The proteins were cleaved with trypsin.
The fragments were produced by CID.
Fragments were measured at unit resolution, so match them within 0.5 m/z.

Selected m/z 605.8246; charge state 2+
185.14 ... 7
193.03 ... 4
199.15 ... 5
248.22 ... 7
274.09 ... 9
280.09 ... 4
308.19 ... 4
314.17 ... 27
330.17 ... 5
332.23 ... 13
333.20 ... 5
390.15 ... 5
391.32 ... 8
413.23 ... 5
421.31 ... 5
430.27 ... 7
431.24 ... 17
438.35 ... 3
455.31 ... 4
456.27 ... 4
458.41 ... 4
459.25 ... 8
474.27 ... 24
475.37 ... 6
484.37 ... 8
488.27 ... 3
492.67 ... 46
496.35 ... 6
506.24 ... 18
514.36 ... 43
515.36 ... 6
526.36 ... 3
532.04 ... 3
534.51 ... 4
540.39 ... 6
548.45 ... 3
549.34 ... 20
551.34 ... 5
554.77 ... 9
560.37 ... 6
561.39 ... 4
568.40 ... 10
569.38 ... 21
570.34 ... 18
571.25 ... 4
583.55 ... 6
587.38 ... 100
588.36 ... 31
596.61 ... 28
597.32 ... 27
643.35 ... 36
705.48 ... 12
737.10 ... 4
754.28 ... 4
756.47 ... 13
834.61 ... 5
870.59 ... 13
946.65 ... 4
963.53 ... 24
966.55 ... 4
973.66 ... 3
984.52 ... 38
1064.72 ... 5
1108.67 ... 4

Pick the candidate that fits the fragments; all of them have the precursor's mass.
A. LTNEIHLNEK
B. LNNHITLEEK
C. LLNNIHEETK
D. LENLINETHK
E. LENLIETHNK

Option C, LLNNIHEETK. Looking at matched b and y ions, we get 5 for A, 3 for B, 14 for C, 6 for D and 6 for E.

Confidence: 99%
What each peak is:
  199.15 a2+
  248.22 y2+
  438.35 b4-NH3+
  455.31 b4+
  488.27 y4-H2O+
  492.67 y8++
  506.24 y4+
  549.34 y9++
  551.34 b5-NH3+
  568.40 b5+
  596.61 precursor-H2O++
  643.35 y5+
  705.48 b6+
  756.47 y6+
  834.61 b7+
  870.59 y7+
  963.53 b8+
  966.55 y8-H2O+
  984.52 y8+
  1064.72 b9+